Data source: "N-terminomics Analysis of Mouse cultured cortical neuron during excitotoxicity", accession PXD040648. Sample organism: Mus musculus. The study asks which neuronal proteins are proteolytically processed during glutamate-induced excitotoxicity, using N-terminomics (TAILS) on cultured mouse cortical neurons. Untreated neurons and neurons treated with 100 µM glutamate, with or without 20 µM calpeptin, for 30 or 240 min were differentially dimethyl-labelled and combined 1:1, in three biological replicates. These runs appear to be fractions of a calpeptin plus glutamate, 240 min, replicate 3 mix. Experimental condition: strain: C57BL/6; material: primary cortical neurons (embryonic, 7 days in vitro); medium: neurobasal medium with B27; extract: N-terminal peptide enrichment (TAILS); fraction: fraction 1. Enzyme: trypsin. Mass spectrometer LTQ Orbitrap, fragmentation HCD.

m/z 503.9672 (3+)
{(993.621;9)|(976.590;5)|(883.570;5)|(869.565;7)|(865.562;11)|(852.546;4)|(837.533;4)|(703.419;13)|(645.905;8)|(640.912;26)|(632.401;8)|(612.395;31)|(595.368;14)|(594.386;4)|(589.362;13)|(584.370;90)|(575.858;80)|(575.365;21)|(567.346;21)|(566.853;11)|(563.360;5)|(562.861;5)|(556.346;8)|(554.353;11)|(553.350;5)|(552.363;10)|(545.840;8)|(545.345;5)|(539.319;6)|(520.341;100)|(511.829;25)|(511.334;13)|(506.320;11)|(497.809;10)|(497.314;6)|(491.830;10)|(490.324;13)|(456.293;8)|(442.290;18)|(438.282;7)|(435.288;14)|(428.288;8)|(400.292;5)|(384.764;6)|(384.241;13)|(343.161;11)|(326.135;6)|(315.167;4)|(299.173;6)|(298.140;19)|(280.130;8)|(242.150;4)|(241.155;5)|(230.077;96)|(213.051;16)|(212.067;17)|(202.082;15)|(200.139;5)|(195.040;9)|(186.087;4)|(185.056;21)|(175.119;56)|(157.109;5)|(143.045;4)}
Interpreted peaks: 175.12 [y1 +R], 612.40 [y5], 384.76 [y6 2+ +K[+28.0313]], 869.57 [y7 +T], 435.29 [y7 2+], 491.83 [y8 2+ +I], 520.34 [y9 2+ +G], 584.37 [y10 2+ +Q], 640.91 [y11 2+ +I], 230.08 [b2 +DN], 343.16 [b3 +I], 157.11 [y1-H2O], 595.37 [y5-NH3], 852.55 [y7-NH3], 511.33 [y9-H2O 2+], 511.83 [y9-NH3 2+], 575.37 [y10-H2O 2+], 575.86 [y10-NH3 2+], 632.40 [y11-NH3 2+], 212.07 [b2-H2O], 213.05 [b2-NH3], 326.14 [b3-NH3], 202.08 [a2], 315.17 [a3], 186.09 [int QG], 242.15 [int IQ], 299.17 [int IQG], 428.29 [int GITK[+28.0313]], 438.28 [int PAIR]
Call: DNIQGITK[+28.0313]PAIRR - fairly confident, 90%
Modified residues: dimethylation on K8
Molecular formula: C65H116N22O19
Precursor error: +0.7 ppm
Share of listed intensity explained: 69%
Bond coverage: 8 of 12
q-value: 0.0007
Protein's organism: Mus musculus
Measured neutral mass: 1508.880 Da